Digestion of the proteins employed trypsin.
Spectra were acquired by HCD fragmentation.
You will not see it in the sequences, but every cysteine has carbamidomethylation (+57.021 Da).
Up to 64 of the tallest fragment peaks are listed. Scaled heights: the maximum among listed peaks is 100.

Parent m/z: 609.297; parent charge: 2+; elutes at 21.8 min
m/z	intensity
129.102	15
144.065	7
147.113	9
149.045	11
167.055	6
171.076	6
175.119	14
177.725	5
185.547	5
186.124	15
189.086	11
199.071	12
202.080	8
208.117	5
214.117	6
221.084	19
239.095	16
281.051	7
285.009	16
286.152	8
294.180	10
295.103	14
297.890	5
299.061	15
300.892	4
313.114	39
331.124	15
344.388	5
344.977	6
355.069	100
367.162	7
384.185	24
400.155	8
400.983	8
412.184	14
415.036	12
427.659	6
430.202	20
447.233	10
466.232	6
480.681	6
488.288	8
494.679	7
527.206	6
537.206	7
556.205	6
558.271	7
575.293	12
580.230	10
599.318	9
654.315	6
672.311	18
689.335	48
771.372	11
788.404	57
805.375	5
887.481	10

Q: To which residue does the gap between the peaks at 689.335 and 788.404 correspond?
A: Measured gap 99.069 versus residue mass 99.068: a match to valine (V).

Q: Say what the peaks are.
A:
147.113: y1
294.180: y2
447.233: y3
575.293: y4
689.335: y5
788.404: y6
887.481: y7
331.124: b3
129.102: y1-H2O
558.271: y4-NH3
672.311: y5-NH3
199.071: b2-H2O
313.114: b3-H2O
412.184: b4-H2O
189.086: a2

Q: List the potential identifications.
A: ESNVVNQH[Oxidation]FK [0.90]

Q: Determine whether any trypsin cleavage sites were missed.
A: There are none.

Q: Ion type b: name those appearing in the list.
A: b3.

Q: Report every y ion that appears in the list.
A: y1, y2, y3, y4, y5, y6 and y7.